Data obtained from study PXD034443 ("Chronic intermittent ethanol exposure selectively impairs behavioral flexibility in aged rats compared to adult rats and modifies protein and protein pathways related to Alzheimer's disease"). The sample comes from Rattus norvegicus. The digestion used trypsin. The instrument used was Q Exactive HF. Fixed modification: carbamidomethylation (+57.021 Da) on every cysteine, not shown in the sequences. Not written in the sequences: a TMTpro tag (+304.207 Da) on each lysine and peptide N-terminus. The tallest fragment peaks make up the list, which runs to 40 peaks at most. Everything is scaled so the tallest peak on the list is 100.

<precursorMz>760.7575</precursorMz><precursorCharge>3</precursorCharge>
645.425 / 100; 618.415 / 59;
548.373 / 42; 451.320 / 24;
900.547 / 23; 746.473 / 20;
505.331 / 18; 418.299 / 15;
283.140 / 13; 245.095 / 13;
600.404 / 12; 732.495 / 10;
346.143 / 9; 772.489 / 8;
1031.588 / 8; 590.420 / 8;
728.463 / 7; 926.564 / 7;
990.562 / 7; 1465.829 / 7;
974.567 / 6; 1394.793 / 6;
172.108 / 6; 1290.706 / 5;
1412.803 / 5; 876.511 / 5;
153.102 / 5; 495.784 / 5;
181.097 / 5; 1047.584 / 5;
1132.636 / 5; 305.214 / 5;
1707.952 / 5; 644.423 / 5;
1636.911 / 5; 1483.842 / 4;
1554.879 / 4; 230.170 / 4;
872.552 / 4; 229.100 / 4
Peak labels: 645.425 [y3], 618.415 [b3], 548.373 [y2], 451.320 [y1], 900.547 [b6], 746.473 [y4], 505.331 [b2], 418.299 [b1], 283.140 [int PGQ], 245.095 [int PM(ox)], 600.404 [b3-H2O], 346.143 [int TPM(ox)], 772.489 [b5], 1031.588 [b7], 590.420 [a3], 728.463 [y4-H2O], 926.564 [y6-CH4SO], 990.562 [y6], 1290.706 [b10], 495.784 [y6^2], 1132.636 [b8], 305.214 [whole tag], 872.552 [a6]
Possible sequences:
* ISLPGQMTGTPM(ox)TPPK | very high, 98%
PTMs: oxidation on M12
Error: -0.3 ppm
Explained intensity: 82%
Cleavages seen: 12 of 15
Protein: Golgi reassembly stacking protein 2 (Gorasp2, A0A8I6A616)
Position in protein: 213-228
Taxon: Rattus norvegicus
Neutral mass: 2279.251 Da